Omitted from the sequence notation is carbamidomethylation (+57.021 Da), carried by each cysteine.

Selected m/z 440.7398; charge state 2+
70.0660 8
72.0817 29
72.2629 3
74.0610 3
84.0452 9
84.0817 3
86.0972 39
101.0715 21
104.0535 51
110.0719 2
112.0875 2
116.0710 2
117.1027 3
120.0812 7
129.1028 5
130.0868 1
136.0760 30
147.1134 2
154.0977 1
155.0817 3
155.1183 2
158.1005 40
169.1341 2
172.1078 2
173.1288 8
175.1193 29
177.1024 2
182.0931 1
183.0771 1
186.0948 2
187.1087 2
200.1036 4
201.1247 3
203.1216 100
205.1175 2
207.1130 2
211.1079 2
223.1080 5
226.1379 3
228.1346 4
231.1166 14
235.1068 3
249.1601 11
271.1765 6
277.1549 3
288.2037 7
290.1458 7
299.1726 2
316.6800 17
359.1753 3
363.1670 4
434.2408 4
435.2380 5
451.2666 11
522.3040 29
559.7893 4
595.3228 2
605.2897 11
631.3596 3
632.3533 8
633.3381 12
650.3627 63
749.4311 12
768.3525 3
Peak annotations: 175.1193 [y1]; 288.2037 [y2]; 451.2666 [y3]; 522.3040 [y4]; 650.3627 [y5]; 749.4311 [y6]; 231.1166 [b2]; 359.1753 [b3]; 271.1765 [y2-NH3]; 434.2408 [y3-NH3]; 633.3381 [y5-NH3]; 203.1216 [a2]; 172.1078 [internal QA-CO]; 200.1036 [internal QA]; 207.1130 [internal AY-CO]; 228.1346 [internal VQ]; 235.1068 [internal AY]; 249.1601 [internal YL-CO]; 277.1549 [internal YL]; 299.1726 [internal VQA]; 363.1670 [internal QAY]; 72.0817 [Imm-V]; 84.0452 [Imm-Q-NH3]; 86.0972 [Imm-L/I]; 101.0715 [Imm-Q]; 104.0535 [Imm-M]; 112.0875 [Imm-R-NH3]; 136.0760 [Imm-Y]
Proposed sequence: MVQAYLR
How sure: 0.99
PTMs: none
Molecular formula: C39H65N11O10S
Monoisotopic mass: 879.4637 Da
Mass error: +1.6 ppm
Matched intensity: 74%
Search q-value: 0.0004
Precursor neutral mass: 879.465 Da
Cleavage: one end was not made by the enzyme
Order taken from the database: none

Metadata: The peptides come from proteins digested with trypsin. The method of fragmentation was HCD.